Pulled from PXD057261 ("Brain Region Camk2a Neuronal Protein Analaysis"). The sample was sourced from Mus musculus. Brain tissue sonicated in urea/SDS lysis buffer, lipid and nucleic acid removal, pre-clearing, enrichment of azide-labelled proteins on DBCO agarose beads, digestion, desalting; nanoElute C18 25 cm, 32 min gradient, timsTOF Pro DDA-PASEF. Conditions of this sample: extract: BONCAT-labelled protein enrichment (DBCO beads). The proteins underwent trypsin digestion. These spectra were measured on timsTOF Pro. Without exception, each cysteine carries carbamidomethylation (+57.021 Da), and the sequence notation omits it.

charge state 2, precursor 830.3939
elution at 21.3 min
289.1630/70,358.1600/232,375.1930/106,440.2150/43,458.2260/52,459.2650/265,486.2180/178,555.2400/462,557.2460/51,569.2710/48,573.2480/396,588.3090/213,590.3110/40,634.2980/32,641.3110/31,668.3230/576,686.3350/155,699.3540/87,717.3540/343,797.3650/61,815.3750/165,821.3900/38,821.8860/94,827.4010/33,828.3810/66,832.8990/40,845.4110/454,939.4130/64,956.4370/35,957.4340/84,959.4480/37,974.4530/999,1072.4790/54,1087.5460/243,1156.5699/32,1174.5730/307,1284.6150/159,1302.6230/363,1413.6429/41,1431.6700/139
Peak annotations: 289.1630: y2, 459.2650: y4, 588.3090: y5, 717.3540: y6, 845.4110: y7, 974.4530: y8, 1087.5460: y9, 1174.5730: y10, 1302.6230: y11, 1431.6700: y12, 358.1600: b3, 486.2180: b4, 573.2480: b5, 686.3350: b6, 815.3750: b7, 1072.4790: b9, 827.4010: y7-H2O, 828.3810: y7-NH3, 956.4370: y8-H2O, 957.4340: y8-NH3, 1156.5699: y10-H2O, 1284.6150: y11-H2O, 1413.6429: y12-H2O, 555.2400: b5-H2O, 668.3230: b6-H2O, 797.3650: b7-H2O, 458.2260: a4, 821.3900: prec-H2O^2, 821.8860: prec-NH3^2
Peptide call: [Formyl]-SIEQSIEQEEGLNR - high
Monoisotopic mass: 1658.7748 Da
Backbone bonds with an ion: 10 of 13
Source protein: Syntaxin-1A (Stx1a, O35526)
Protein's organism: Mus musculus